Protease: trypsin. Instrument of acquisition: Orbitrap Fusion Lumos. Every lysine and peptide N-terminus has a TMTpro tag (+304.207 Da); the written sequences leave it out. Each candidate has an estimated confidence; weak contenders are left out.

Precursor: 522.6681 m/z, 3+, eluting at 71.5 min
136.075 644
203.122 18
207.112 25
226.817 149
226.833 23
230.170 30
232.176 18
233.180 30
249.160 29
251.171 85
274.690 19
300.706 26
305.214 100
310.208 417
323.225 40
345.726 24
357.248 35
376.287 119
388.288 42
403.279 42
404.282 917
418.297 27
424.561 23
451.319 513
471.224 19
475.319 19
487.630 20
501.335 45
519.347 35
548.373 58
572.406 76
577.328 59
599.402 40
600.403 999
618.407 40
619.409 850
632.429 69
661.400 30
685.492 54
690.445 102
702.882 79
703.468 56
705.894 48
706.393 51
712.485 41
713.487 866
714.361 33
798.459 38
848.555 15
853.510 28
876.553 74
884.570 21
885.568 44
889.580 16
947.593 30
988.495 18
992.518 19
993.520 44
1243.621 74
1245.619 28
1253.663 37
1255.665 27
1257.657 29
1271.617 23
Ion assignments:
136.075,immonium Y
305.214,tag ion
310.208,y3++
345.726,y4++
376.287,a1
404.282,b1
451.319,y1
501.335,b2
572.406,a3
600.403,b3
619.409,y3
685.492,a4
690.445,y4
713.487,b4
848.555,a5
853.510,y5
876.553,b5
947.593,b6
Putative peptide: VPVIYAPAK
Assignment confidence: 0.99
Chemical formula: C63[13C]14H126N12[15N]4O17
Theoretical neutral mass: 1564.9838 Da
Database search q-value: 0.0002
Neutral mass: 1564.982 Da